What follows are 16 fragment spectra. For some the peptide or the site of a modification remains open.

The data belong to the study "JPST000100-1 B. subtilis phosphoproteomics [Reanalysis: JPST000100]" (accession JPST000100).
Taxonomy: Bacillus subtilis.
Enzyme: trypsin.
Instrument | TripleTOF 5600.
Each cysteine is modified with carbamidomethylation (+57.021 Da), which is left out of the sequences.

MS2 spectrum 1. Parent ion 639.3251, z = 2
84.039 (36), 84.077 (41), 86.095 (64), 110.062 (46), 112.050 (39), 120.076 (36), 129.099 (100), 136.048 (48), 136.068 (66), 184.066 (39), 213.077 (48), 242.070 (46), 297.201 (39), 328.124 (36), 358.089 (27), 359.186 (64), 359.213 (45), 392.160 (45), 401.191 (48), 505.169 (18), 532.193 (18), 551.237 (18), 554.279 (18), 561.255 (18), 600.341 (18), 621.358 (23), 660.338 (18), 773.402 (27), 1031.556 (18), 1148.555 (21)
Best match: NNYLLVSDPDK (confidence 0.90)
Peak identities:
| m/z | ion |
|---|---|
| 86.095 | Imm-L/I |
| 359.186 | y3 |
| 392.160 | b3 |
| 561.255 | y5 |
| 773.402 | y7 |
| 1031.556 | y9-H2O |

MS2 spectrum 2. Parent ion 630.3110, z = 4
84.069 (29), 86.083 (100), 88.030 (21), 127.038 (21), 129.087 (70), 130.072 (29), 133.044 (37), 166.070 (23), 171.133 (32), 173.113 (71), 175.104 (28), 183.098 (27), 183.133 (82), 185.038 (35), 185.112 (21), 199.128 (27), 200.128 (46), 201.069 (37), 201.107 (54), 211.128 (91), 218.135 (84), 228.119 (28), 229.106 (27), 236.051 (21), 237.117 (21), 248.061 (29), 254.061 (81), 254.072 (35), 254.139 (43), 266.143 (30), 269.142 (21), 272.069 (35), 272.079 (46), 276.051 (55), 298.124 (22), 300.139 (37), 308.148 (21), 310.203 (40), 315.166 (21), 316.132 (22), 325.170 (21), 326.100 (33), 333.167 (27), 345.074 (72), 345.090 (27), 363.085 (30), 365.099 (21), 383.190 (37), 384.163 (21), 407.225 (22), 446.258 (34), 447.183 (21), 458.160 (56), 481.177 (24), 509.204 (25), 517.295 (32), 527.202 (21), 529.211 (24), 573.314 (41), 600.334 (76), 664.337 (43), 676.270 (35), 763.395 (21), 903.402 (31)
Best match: DCSIAEINPLVVTGDGNVM(ox)ALDAK (confidence 0.90)
Peak identities:
| m/z | ion |
|---|---|
| 133.044 | Imm-C(cam) |
| 315.166 | y3-H2O |
| 345.090 | b3-H2O |
| 446.258 | y4 |
| 517.295 | y5 |
| 529.211 | b5-H2O |
| 600.334 | y6-CH4SO |
| 664.337 | y6 |
| 676.270 | b6 |
| 763.395 | y7 |
| 903.402 | b8 |

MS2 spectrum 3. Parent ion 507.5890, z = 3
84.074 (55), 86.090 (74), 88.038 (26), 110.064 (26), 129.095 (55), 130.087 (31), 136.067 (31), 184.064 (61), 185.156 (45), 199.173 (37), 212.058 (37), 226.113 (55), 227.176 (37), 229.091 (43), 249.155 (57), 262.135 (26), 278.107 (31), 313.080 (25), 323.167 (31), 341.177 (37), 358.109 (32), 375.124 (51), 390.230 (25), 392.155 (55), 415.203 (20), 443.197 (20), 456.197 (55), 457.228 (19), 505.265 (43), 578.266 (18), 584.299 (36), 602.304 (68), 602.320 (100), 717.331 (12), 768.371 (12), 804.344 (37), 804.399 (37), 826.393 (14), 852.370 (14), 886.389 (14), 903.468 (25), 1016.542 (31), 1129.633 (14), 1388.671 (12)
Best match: NNYLLVSDPDKDK (confidence 0.99)
Peak identities:
| m/z | ion |
|---|---|
| 88.038 | Imm-D |
| 130.087 | y1-NH3 |
| 229.091 | b2 |
| 262.135 | y2 |
| 341.177 | internal PDK |
| 375.124 | b3-NH3 |
| 390.230 | y3 |
| 392.155 | b3 |
| 505.265 | y4 |
| 584.299 | y5-H2O |
| 602.320 | y5 |
| 717.331 | y6 |
| 1016.542 | y9 |
| 1388.671 | y12-H2O |

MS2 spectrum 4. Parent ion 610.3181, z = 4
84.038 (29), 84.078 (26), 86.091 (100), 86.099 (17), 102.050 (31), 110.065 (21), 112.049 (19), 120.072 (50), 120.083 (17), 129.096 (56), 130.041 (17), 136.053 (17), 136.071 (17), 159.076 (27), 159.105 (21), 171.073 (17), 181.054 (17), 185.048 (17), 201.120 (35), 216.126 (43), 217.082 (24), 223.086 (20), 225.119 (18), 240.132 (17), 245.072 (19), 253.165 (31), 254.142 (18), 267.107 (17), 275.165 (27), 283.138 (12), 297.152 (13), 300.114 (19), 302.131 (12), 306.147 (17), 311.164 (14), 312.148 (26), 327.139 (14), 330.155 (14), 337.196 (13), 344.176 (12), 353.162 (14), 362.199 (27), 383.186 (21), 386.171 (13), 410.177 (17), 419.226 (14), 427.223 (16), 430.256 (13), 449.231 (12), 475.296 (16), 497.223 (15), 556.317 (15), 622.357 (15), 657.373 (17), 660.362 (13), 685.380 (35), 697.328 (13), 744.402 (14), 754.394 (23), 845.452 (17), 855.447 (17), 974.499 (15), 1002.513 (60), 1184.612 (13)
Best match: IRQTGESTEISVDELSAFISKQ (confidence 0.60)
Peak identities:
| m/z | ion |
|---|---|
| 86.099 | Imm-L/I |
| 120.083 | Imm-F |
| 253.165 | b2-NH3 |
| 362.199 | y3 |
| 475.296 | y4 |
| 556.317 | b5 |
| 622.357 | y5 |
| 754.394 | b7-H2O |
| 855.447 | b8-H2O |
| 1184.612 | b11-H2O |

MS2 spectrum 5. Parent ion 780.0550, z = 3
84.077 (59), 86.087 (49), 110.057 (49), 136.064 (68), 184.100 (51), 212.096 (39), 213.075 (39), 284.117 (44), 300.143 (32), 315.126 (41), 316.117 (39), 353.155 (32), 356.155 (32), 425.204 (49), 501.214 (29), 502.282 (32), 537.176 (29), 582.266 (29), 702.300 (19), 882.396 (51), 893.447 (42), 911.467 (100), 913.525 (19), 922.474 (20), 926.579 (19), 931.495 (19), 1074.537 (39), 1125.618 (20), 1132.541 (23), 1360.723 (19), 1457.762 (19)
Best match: EAVNANPDAPALTYSGQTLSYR (confidence 0.60)
Peak identities:
| m/z | ion |
|---|---|
| 882.396 | b9 |
| 893.447 | y8-H2O |
| 911.467 | y8 |
| 1074.537 | y9 |

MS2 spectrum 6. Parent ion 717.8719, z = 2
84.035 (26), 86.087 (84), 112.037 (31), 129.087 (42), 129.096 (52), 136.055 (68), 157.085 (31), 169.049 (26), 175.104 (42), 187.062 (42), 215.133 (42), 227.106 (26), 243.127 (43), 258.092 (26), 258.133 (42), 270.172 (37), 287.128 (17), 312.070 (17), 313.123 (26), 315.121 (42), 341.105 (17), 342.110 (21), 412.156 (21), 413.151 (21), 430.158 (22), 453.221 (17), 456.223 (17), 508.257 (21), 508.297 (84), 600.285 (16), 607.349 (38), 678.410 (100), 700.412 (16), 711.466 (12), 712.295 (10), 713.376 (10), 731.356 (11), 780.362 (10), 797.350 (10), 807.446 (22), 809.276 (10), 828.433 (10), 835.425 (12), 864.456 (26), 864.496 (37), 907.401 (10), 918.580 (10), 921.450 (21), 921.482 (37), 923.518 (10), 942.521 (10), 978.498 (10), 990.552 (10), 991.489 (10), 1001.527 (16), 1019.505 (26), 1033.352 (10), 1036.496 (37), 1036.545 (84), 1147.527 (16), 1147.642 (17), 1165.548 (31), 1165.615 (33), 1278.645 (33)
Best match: RLEDGNIEYIGR (confidence 0.90)
Peak identities:
| m/z | ion |
|---|---|
| 508.297 | y4 |
| 864.456 | y7 |
| 921.482 | y8 |
| 1036.496 | y9 |
| 1147.527 | y10-H2O |
| 1165.548 | y10 |
| 1278.645 | y11 |

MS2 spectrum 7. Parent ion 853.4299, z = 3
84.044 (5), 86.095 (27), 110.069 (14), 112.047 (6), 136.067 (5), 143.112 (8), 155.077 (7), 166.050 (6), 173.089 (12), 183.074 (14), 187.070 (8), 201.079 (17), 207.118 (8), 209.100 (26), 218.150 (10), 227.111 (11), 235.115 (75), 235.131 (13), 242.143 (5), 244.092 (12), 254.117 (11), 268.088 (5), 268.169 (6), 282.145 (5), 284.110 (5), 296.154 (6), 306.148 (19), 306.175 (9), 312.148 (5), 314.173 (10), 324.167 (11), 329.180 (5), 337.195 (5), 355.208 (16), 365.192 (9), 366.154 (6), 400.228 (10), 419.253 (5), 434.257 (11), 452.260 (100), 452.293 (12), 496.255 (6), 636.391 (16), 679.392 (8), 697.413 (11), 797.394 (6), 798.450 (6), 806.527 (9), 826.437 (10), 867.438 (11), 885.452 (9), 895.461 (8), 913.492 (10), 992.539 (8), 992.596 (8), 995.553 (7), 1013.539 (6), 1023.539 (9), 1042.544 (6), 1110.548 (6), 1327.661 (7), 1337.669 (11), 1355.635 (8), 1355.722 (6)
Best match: EAILNRES(ph)QSSTGIGEGIAIPHAK (confidence 0.35); or EAILNRESQSS(ph)TGIGEGIAIPHAK (confidence 0.20); or EAILNRESQS(ph)STGIGEGIAIPHAK (confidence 0.20); or EAILNRESQSST(ph)GIGEGIAIPHAK (confidence 0.15)
The peaks do not settle the modification site.
Peak identities for the first candidate:
| m/z | ion |
|---|---|
| 84.044 | Imm-E-H2O |
| 86.095 | Imm-L/I |
| 110.069 | Imm-H |
| 173.089 | a2 |
| 183.074 | b2-H2O |
| 218.150 | y2 |
| 244.092 | internal GEG |
| 314.173 | b3 |
| 329.180 | internal TGIG |
| 337.195 | y3-H2O |
| 355.208 | y3 |
| 452.260 | y4 |
| 636.391 | y6 |
| 679.392 | b6-H2O |
| 798.450 | a7 |
| 826.437 | b7 |
| 895.461 | b8-H3PO4 |
| 992.539 | y10 |
| 1023.539 | b9-H3PO4 |
| 1110.548 | b10-H3PO4 |
| 1355.635 | b13-H3PO4 |

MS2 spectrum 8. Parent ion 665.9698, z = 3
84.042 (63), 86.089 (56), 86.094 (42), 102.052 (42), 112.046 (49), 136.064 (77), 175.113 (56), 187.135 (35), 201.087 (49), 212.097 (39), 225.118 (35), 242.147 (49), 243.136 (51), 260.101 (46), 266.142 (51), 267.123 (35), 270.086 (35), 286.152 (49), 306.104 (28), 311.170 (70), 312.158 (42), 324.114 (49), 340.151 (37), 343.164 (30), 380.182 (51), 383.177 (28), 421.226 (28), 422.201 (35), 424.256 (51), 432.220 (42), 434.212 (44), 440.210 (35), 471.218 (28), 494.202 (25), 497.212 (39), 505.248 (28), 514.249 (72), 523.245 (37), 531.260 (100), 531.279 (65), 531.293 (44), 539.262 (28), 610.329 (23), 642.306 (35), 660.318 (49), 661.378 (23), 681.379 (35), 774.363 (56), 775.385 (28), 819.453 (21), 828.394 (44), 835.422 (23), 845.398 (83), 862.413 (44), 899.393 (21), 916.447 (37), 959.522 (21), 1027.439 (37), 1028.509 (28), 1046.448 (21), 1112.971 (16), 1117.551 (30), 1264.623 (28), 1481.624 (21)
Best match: LQS(ph)LQETAEAANEPMQR (confidence 0.55); or LQSLQET(ph)AEAANEPMQR (confidence 0.45)
The peaks do not settle the modification site.
Peak identities for the first candidate:
| m/z | ion |
|---|---|
| 86.094 | Imm-L/I |
| 242.147 | b2 |
| 266.142 | y4++ |
| 286.152 | y2-NH3 |
| 311.170 | b3-H3PO4 |
| 343.164 | internal AEAA |
| 424.256 | b4-H3PO4 |
| 514.249 | y4-NH3 |
| 523.245 | y9++ |
| 531.279 | y4 |
| 642.306 | y5-H2O |
| 660.318 | y5 |
| 774.363 | y6 |
| 845.398 | y7 |
| 899.393 | y8-NH3 |
| 916.447 | y8 |

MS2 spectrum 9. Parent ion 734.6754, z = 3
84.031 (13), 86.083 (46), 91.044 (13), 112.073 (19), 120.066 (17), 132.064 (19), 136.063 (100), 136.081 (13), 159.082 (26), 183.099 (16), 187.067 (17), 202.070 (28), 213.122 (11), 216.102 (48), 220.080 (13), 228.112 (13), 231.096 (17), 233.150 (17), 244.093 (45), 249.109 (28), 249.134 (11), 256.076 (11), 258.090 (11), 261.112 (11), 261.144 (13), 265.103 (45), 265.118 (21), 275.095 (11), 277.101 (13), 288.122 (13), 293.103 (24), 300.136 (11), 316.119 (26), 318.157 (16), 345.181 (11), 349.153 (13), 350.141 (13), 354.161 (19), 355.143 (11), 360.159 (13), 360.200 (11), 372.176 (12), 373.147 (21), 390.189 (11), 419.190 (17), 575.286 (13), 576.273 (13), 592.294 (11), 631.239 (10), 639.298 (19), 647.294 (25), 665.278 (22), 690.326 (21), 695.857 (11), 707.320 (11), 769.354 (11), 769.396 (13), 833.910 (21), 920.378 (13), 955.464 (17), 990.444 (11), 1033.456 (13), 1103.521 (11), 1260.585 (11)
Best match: YEGWEFLGAVLDDDRTCR (confidence 0.90)
Peak identities:
| m/z | ion |
|---|---|
| 265.118 | a2 |
| 350.141 | b3 |
| 354.161 | y5++ |
| 592.294 | y4 |
| 639.298 | y11++ |
| 707.320 | y5 |
| 833.910 | y14++ |
| 955.464 | y16++ |
| 1033.456 | y8-NH3 |
| 1260.585 | y11-NH3 |

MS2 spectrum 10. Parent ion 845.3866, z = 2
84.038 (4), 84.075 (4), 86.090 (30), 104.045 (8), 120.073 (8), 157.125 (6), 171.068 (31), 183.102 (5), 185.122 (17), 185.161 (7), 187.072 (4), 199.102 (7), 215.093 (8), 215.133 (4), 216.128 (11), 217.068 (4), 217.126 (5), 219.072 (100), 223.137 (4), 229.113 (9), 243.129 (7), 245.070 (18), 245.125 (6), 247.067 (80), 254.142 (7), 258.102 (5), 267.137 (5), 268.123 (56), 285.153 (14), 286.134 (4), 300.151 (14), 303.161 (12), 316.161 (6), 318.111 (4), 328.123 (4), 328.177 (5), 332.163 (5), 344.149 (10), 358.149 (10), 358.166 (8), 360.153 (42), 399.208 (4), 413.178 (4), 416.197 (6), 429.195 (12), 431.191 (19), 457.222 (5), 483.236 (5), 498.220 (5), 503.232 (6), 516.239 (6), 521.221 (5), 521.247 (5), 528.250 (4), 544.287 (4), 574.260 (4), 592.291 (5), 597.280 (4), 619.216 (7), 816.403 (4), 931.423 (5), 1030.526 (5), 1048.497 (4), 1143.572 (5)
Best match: DMLALVDELASMSS(ph)K (confidence 0.60); or DMLALVDELASMS(ph)SK (confidence 0.25); or DMLALVDELAS(ph)MSSK (confidence 0.05)
The peaks do not settle the modification site.
Peak identities for the first candidate:
| m/z | ion |
|---|---|
| 303.161 | y3-H3PO4 |
| 332.163 | a3 |
| 360.153 | b3 |
| 413.178 | b4-H2O |
| 431.191 | b4 |
| 521.247 | y5-H3PO4 |
| 544.287 | b5 |
| 619.216 | y5 |
| 1048.497 | y10-H3PO4 |

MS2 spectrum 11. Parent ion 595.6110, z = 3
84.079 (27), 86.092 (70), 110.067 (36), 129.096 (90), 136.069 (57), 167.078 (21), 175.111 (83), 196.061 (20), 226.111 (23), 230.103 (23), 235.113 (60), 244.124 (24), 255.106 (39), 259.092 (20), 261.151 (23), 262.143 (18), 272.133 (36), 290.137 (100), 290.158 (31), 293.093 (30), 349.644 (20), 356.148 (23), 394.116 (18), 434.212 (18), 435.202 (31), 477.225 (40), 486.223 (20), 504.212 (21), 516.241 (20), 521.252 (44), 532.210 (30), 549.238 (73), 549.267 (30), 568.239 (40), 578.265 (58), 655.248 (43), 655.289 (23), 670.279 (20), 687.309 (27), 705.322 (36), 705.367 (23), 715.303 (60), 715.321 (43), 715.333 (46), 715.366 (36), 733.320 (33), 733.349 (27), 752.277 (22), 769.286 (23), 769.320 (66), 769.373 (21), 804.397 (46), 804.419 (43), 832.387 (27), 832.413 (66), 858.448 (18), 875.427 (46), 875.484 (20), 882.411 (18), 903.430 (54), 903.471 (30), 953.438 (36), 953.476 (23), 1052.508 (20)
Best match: DRYNPSVAINSYDDR (confidence 0.99)
Peak identities:
| m/z | ion |
|---|---|
| 255.106 | b2-NH3 |
| 272.133 | b2 |
| 435.202 | b3 |
| 477.225 | y8++ |
| 521.252 | a4 |
| 532.210 | b4-NH3 |
| 549.238 | b4 |
| 568.239 | y4 |
| 715.321 | b6-H2O |
| 733.320 | b6 |
| 752.277 | y6-NH3 |
| 769.320 | y6 |
| 832.387 | b7 |
| 882.411 | y7 |
| 903.430 | b8 |
| 953.438 | y8 |
| 1052.508 | y9 |

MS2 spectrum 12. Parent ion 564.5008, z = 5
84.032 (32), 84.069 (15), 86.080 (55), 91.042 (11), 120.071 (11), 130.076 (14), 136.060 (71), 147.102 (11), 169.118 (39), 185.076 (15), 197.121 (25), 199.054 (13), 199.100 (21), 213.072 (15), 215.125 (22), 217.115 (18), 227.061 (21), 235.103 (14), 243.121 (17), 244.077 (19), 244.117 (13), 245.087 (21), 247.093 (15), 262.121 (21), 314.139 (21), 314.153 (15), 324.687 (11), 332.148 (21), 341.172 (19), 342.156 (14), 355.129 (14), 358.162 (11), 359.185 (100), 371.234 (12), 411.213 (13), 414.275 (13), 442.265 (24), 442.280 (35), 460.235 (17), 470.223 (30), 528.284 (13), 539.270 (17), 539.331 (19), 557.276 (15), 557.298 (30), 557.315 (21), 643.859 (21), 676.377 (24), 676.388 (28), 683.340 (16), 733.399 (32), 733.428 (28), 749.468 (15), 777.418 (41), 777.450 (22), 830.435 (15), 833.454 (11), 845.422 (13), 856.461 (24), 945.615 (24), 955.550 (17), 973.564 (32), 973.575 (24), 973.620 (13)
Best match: RITAPHTPVPFSPVLEDQYLPTPDK (confidence 0.90)
Peak identities:
| m/z | ion |
|---|---|
| 371.234 | b3 |
| 442.280 | b4 |
| 460.235 | y4 |
| 539.331 | b5 |
| 557.298 | y5 |
| 643.859 | b12-H2O++ |
| 676.388 | b6 |
| 777.450 | b7 |
| 833.454 | y7 |
| 955.550 | b9-H2O |
| 973.564 | b9 |

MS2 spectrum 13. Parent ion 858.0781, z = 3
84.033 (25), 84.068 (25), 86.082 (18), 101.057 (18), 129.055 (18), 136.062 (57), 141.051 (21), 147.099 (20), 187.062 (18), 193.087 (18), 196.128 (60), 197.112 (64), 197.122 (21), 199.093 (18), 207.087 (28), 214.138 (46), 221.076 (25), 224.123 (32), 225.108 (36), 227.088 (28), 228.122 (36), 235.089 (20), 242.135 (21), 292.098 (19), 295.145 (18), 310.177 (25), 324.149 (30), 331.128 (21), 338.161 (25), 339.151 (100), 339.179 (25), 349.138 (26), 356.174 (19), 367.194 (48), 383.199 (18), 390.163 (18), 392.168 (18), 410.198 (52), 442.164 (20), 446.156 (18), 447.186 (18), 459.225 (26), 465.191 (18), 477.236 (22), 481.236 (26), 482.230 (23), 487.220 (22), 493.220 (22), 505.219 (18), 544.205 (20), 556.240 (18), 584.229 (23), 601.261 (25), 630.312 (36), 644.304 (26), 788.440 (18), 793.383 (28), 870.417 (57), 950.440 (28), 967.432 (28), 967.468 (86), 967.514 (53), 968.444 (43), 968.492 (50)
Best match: QLNAY(ph)GGIVVTASHNPPEYNGYK (confidence 0.55)
Peak identities:
| m/z | ion |
|---|---|
| 310.177 | y2 |
| 367.194 | y3 |
| 410.198 | b4-NH3 |
| 481.236 | y4 |
| 601.261 | y10-NH3++ |
| 644.304 | y5 |
| 950.440 | y8-NH3 |
| 967.468 | y8 |

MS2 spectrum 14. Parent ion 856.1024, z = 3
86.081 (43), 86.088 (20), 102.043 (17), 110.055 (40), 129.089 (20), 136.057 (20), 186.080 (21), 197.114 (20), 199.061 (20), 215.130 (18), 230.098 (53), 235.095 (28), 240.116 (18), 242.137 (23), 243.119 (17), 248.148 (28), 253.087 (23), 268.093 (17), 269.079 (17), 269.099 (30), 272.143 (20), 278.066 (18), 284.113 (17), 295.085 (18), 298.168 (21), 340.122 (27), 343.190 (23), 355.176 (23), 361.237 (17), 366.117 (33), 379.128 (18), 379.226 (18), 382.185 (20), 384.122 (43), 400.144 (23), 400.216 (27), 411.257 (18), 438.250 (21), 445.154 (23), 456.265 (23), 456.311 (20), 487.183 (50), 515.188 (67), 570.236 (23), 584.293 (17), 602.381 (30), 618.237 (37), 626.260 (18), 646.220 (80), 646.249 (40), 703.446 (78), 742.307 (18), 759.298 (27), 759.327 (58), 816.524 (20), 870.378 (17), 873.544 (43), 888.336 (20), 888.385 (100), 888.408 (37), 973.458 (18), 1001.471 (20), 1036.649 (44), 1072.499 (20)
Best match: DFDHMLEIANNTEYGLTGALLTK (confidence 0.90)
Peak identities:
| m/z | ion |
|---|---|
| 456.311 | y4-H2O |
| 515.188 | b4 |
| 602.381 | y6 |
| 618.237 | a5 |
| 646.220 | b5 |
| 703.446 | y7 |
| 759.327 | b6 |
| 816.524 | y8 |
| 873.544 | y9 |

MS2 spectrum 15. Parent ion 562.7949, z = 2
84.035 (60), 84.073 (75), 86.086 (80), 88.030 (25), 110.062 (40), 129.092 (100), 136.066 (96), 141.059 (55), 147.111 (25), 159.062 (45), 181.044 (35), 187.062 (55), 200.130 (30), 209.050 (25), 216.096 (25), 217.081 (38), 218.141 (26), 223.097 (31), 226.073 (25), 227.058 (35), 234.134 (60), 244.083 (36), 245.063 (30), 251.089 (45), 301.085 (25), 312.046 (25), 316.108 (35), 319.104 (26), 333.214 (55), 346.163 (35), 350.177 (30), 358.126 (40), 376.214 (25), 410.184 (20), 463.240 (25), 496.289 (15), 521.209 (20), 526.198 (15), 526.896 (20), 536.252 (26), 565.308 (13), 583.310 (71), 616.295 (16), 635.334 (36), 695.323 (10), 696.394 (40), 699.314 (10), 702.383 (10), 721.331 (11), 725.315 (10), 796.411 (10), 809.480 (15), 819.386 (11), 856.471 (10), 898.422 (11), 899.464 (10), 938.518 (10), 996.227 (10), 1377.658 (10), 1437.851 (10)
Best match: ADELLSYVSK (confidence 0.90)
Peak identities:
| m/z | ion |
|---|---|
| 147.111 | y1 |
| 333.214 | y3 |
| 565.308 | y5-H2O |
| 583.310 | y5 |
| 696.394 | y6 |
| 809.480 | y7 |
| 938.518 | y8 |

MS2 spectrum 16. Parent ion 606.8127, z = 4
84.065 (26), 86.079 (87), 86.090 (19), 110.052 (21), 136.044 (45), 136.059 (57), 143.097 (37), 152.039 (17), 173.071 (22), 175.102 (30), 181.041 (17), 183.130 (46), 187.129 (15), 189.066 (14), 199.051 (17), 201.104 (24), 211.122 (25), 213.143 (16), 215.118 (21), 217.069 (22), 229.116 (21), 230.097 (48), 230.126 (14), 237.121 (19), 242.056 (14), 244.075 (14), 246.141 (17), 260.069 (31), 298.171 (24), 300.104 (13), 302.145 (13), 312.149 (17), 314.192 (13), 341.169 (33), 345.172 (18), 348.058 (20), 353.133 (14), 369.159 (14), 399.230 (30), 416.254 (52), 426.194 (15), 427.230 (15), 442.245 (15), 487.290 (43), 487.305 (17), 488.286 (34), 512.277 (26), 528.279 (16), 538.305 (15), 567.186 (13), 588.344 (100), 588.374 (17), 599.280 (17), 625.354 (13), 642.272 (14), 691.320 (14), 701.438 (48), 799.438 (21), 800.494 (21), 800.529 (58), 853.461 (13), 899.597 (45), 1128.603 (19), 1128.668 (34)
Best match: ITGTSNYEDTAGSDIVVITAGIAR (confidence 0.60)
Peak identities:
| m/z | ion |
|---|---|
| 399.230 | y4-NH3 |
| 416.254 | y4 |
| 487.305 | y5 |
| 588.344 | y6 |
| 701.438 | y7 |
| 800.494 | y8 |